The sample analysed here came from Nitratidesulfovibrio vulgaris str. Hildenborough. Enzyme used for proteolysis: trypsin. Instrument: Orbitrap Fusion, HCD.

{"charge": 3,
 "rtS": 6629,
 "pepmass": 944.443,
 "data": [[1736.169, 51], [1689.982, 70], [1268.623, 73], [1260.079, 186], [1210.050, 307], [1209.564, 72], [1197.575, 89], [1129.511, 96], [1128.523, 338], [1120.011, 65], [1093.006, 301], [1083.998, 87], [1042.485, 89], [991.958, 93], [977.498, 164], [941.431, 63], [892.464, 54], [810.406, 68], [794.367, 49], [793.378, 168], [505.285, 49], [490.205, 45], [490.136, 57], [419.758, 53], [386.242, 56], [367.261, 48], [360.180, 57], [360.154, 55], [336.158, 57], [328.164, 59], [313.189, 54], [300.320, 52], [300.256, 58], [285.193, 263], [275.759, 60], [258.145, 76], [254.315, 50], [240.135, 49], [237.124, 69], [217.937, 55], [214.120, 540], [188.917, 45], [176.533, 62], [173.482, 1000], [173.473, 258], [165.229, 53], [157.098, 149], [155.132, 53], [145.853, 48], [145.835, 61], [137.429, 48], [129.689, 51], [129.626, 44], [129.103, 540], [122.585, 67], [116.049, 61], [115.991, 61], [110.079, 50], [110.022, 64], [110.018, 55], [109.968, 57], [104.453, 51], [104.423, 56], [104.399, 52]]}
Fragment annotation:
y4: 505.285
y6: 793.378
y8: 977.498
y10: 1197.575
y11: 1268.623
y22++: 1209.564
y23++: 1260.079
b2: 157.098
b3: 214.120
b4: 313.189
y20-NH3++: 1083.998
a2: 129.103
a4: 285.193
internal GVT-H2O: 240.135
internal GVT: 258.145
internal TYA: 336.158
Leading candidate: GVGVTYATTTMGADHTAGYAIC[Carbamidomethyl]QNMLK
Estimated probability: 90%
Molecular formula: C120H191N33O40S3; Intensity explained: 36%; Backbone bonds with an ion: 9 of 26; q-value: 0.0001; Observed mass: 2830.307 Da